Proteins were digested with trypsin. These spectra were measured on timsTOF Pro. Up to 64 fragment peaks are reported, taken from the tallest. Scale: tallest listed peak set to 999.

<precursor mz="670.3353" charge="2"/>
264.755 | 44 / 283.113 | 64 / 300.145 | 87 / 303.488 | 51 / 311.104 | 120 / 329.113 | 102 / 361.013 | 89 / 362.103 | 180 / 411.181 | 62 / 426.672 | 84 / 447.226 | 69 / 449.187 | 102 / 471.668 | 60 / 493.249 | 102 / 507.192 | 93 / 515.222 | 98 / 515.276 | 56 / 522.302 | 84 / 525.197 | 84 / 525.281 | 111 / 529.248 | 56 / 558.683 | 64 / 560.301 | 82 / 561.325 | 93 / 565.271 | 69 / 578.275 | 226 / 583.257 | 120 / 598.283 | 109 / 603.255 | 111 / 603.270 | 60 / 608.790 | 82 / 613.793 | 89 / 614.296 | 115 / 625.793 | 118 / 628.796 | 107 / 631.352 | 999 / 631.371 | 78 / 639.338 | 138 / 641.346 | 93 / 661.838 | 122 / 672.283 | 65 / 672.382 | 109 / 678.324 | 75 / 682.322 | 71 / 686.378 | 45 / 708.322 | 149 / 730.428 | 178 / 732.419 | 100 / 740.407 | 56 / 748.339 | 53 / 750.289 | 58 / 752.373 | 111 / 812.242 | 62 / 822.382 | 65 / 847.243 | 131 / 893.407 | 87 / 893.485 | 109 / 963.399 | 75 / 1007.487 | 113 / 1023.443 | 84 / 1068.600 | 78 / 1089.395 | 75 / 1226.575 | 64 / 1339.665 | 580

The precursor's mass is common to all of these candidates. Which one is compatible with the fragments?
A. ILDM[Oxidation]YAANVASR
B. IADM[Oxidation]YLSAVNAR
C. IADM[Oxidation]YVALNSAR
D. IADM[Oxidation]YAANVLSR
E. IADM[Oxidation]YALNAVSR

IADM[Oxidation]YVALNSAR, option C.

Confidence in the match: 99%
Marked peaks: 447.23 (y(4)+), 525.20 (internal-DM[Oxidation]YV), 578.28 (y(10)++), 613.79 (y(11)++), 614.30 (y(11)++ isotope), 631.35 (y(6)+), 730.43 (y(7)+), 893.49 (y(8)+), 1007.49 (b(9)+), 1226.58 (y(11)+), 1339.67 (p+)